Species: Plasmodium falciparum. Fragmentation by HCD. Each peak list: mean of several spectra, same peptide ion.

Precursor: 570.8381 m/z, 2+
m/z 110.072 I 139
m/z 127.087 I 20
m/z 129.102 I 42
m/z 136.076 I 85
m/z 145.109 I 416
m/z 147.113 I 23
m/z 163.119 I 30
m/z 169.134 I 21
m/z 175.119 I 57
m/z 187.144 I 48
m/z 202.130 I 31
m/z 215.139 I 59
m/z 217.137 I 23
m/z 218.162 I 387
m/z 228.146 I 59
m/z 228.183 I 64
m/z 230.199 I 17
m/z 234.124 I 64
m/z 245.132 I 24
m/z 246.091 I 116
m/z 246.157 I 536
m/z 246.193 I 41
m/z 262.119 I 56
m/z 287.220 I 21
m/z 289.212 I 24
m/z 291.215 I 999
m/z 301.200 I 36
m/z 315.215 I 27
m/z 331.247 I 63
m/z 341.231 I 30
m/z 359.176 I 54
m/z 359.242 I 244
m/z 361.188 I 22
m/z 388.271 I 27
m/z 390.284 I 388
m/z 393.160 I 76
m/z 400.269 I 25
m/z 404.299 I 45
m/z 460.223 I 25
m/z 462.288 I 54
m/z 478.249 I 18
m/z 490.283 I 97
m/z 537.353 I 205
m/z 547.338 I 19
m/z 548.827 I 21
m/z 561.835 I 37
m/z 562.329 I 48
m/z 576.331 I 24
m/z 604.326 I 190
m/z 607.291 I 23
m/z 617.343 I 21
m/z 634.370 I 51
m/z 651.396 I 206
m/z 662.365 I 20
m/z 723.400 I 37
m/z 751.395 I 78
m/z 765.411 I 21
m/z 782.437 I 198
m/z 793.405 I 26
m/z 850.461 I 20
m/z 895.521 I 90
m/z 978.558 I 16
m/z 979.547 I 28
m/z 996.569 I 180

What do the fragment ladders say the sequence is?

The uncharged mass of the precursor at m/z 570.8381 (2+) is 1139.662 Da.

Stepping through the y ions from the C-terminus, beginning from water plus a proton (19.018):
y1 291.215: +272.197 = K(+144.10)
y2 390.284: +99.069 = V
y3 537.353: +147.069 = F
y4 651.396: +114.043 = N
y5 782.437: +131.041 = M
y6 895.521: +113.084 = L/I
Going from the last y ion to the whole peptide (MH+): 245.15 = T with the terminal +144.10

b ions, from the N-terminus, starting at a proton (1.007):
b1 246.157: +245.150 = T with the terminal +144.10
b2 359.242: +113.085 = L/I
b3 490.283: +131.041 = M
b4 604.326: +114.043 = N
b5 751.395: +147.069 = F
b6 850.461: +99.066 = V
Interval from the last b ion to the full peptide (MH+ less H2O): 272.20 = K(+144.10)

The peptide (itraq4)-TIMNFVK(itraq4) is the match, with a theoretical mass of 1139.662 Da. Caveat: nothing in these steps tells L from I.

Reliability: 0.99
Fragment matches: 291.215 -> y1, 246.157 -> b1, 145.109 -> intact tag, 390.284 -> y2, 218.162 -> a1, 359.242 -> b2, 651.396 -> y4, 537.353 -> y3, 782.437 -> y5, 604.326 -> b4, 246.091 -> int MN, 490.283 -> b3, 895.521 -> y6, 751.395 -> b5, 393.160 -> int MNF, 234.124 -> int NF-CO, 331.247 -> a2, 262.119 -> int NF, 462.288 -> a3, 359.176 -> int IMN, 634.370 -> y4-NH3, 562.329 -> parent-NH3(2+), 723.400 -> a5, 561.835 -> parent-H2O(2+), 341.231 -> b2-H2O, 245.132 -> int IM, 576.331 -> a4, 217.137 -> int IM-CO, 361.188 -> int NFV, 765.411 -> y5-NH3, 850.461 -> b6